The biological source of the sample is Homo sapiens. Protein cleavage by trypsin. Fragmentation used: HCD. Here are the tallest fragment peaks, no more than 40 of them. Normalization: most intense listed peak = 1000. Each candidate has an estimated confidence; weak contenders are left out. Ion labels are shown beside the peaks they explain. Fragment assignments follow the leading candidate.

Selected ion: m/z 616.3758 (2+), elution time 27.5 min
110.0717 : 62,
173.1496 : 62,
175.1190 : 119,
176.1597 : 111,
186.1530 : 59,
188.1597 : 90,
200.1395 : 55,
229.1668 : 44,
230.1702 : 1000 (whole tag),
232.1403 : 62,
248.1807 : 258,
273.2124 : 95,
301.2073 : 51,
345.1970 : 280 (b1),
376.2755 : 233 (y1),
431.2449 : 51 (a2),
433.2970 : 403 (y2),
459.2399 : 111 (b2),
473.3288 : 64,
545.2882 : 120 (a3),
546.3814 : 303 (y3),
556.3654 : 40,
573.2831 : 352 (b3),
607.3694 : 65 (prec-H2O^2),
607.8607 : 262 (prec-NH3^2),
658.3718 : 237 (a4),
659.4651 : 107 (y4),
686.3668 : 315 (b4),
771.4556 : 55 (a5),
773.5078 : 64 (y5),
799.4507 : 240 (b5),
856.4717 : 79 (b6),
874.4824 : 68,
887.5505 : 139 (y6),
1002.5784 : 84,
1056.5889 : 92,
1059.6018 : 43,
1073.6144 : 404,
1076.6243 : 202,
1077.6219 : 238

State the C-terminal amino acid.
Lysine, K.

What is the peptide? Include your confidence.
(+229.16)-DNNLLGK(+229.16), secure, 99%

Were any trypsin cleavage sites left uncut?
The peptide contains none.

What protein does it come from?
Heat shock-related 70 kDa protein 2 (HSPA2, P54652), residues 455 to 461 (other genes whose proteins hold it: 1).

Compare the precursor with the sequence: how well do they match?
The calculated m/z comes out at 616.3742, for an error of +2.6 ppm.